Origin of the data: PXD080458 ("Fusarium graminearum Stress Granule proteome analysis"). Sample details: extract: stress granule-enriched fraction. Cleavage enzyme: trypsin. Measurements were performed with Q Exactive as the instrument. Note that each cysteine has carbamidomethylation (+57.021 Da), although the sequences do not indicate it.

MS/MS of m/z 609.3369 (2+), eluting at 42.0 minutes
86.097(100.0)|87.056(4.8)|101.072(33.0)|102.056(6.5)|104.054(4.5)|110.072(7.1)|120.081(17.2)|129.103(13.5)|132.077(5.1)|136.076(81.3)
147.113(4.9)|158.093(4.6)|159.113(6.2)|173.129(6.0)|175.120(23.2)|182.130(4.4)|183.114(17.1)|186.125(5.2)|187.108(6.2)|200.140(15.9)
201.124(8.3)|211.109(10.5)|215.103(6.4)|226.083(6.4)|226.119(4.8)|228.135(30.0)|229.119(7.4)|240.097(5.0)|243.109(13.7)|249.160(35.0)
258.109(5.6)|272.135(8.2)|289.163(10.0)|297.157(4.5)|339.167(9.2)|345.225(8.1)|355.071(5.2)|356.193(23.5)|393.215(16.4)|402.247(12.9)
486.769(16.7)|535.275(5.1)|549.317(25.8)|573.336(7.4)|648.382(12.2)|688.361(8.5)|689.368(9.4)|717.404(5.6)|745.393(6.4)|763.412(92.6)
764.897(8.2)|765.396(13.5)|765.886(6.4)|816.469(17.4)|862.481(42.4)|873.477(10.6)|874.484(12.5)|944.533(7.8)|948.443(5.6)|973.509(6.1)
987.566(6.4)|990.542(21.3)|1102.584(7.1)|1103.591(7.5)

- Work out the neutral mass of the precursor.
  Multiplying (m/z − 1.00728) by 2 gives a neutral mass of 1216.659 Da.

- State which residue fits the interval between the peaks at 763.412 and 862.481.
  Peak-to-peak difference 99.069; matches valine (V), residue mass 99.068.

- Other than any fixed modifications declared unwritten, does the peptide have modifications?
  Yes, it bears formylation on S5.

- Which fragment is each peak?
  y_1+ +R (175.120); y_2+ +N (289.163); y_3+ +I (402.247); y_4+ +F (549.317); y_5+ +V (648.382); y_6+ +S[Formyl] (763.412); y_7+ +V (862.481); y_8+ +Q (990.542); b_2+ +LN (228.135); b_3+ +Q (356.193); y_1-NH3+ (158.093); y_2-NH3+ (272.135); y_8-NH3+ (973.509); y_8-H2O++ (486.769); b_2-NH3+ (211.109); b_3-NH3+ (339.167); a_2+ (200.140); int. VS[Formyl]-CO (187.108); int. VS[Formyl] (215.103); int. NQ (243.109); imm(L/I) (86.097); imm(N) (87.056); imm(Q) (101.072); imm(F) (120.081)

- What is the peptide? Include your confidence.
  #1 LNQVS[Formyl]VFINR (prob. 90%)

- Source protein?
  Cytochrome c oxidase subunit 2 (cox2, A0A0E3SWY7, Gibberella zeae), residues 202 to 211.

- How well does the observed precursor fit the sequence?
  Against the calculated m/z of 609.3355, the error is +2.3 ppm.